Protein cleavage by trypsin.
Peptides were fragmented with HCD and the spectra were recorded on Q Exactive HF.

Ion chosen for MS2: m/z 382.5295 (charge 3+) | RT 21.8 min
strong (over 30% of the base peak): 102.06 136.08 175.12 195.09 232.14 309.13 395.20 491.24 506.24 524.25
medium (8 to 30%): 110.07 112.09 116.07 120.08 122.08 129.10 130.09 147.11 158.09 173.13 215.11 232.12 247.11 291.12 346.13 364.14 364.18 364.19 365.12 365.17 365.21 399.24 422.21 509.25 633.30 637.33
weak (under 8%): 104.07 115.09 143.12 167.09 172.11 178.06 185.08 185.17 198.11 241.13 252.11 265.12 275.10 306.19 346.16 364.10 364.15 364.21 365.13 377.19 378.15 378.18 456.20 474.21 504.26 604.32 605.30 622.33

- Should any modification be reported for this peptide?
  No reportable modification.

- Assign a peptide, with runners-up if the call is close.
  GHNLSLEYGR
Posterior probability: 0.99

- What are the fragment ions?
  imm(E) 102.06, imm(H) 110.07, imm(R-17) 112.09, imm(Y) 136.08, y1-17 158.09, a2 167.09, y1 175.12, b2 195.09, y3^2 198.11, y2-17 215.11, y2 232.14, internal HN 252.11, b3-18 291.12, b3 309.13, y3-18 377.19, y3-17 378.18, y3 395.20, b4 422.21, b5-18 491.24, y4-18 506.24, b5 509.25, y4 524.25, b6-18 604.32, b6-17 605.30, b6 622.33, y5 637.33

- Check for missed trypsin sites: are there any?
  No, none.

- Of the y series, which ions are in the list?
  y1, y2, y3, y4 and y5.

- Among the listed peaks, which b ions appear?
  b2, b3, b4, b5 and b6.

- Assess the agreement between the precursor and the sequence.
  The calculated value is m/z 382.5281, and the resulting error is +3.6 ppm.